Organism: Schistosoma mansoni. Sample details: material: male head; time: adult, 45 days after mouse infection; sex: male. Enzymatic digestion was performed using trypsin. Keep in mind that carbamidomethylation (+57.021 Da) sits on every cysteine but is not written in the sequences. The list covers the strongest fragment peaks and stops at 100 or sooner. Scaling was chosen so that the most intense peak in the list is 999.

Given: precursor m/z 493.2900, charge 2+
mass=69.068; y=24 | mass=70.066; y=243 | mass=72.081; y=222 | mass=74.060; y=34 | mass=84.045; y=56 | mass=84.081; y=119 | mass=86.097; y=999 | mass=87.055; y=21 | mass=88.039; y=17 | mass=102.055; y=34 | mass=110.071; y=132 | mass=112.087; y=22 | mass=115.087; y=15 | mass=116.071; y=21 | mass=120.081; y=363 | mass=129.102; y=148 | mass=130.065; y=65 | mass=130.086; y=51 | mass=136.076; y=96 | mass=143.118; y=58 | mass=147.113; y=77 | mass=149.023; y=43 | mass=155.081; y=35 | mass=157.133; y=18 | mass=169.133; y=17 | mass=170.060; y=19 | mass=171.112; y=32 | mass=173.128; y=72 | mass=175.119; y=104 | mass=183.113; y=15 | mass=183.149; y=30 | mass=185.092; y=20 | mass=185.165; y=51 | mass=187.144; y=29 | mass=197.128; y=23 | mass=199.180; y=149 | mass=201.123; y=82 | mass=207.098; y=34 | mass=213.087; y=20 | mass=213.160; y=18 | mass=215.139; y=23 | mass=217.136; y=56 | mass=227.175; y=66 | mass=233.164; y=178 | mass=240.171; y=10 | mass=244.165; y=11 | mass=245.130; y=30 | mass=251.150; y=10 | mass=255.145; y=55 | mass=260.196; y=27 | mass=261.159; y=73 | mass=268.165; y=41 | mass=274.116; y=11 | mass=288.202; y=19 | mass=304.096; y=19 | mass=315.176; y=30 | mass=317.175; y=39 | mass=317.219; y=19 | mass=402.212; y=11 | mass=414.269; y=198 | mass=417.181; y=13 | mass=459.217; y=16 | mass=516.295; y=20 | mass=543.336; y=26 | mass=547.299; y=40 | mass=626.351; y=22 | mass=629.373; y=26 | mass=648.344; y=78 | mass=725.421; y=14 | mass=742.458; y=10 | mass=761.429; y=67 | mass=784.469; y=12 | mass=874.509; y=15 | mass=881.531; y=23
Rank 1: FIVPDPGLK (confident, 99%)
Modifications: none; Mass error: +1.0 ppm; Bonds covered: 6 of 8; Measured neutral mass: 984.565 Da
Peak annotations: P immonium = 70.066, V immonium = 72.081, K-NH3 immonium = 84.081, L/I immonium = 86.097, D immonium = 88.039, F immonium = 120.081, y1-H2O = 129.102, y1-NH3 = 130.086, GL-CO internal = 143.118, y1 = 147.113, PG internal = 155.081, VP-CO internal = 169.133, GL internal = 171.112, PD-CO internal = 185.092, IV-CO internal = 185.165, VP internal = 197.128, PD internal = 213.087, IV internal = 213.160, a2 = 233.164, y2 = 260.196, b2 = 261.159, PGL internal = 268.165, y3 = 317.219, y4 = 414.269, y6 = 626.351, y7 = 725.421